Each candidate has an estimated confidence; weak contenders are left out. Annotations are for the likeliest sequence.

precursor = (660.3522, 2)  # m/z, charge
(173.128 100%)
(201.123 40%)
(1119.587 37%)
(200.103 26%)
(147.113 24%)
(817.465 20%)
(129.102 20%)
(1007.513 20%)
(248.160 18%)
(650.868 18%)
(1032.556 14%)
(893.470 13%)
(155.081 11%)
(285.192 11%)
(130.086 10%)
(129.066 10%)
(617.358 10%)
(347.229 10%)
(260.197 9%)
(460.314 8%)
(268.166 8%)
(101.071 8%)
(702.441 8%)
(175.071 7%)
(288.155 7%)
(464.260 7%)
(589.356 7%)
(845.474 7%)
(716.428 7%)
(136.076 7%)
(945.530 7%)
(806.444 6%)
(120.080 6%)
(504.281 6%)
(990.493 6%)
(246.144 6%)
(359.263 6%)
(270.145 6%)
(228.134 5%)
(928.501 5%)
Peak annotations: 147.113: y1 +K, 248.160: y2 +T, 347.229: y3 +V, 460.314: y4 +L, 589.356: y5 +E, 702.441: y6 +L, 817.465: y7 +D, 945.530: y8 +Q, 1032.556: y9 +S, 1119.587: y10 +S, 201.123: b2 +SL, 288.155: b3 +S, 129.102: y1-H2O, 130.086: y1-NH3, 928.501: y8-NH3, 464.260: y8-H2O++, 270.145: b3-H2O, 173.128: a2, 175.071: int(SS), 101.071: Imm-Q
Proposed peptide: SLSSQDLELVTK (90%)
Formula: C56H98N14O22; Precursor mass error: -6.2 ppm; Explained intensity: 65%; Bond coverage: 10 of 11; Source protein: DNA fragmentation factor subunit alpha (DFFA, O00273); Measured neutral mass: 1318.690 Da; Residues whose order the peaks leave open: S1-L2

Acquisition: Biological source: Homo sapiens. Sample conditions: material: colorectal tissue, microdissected cells (FFPE); clinical group: adenoma. Fragmentation mode: HCD.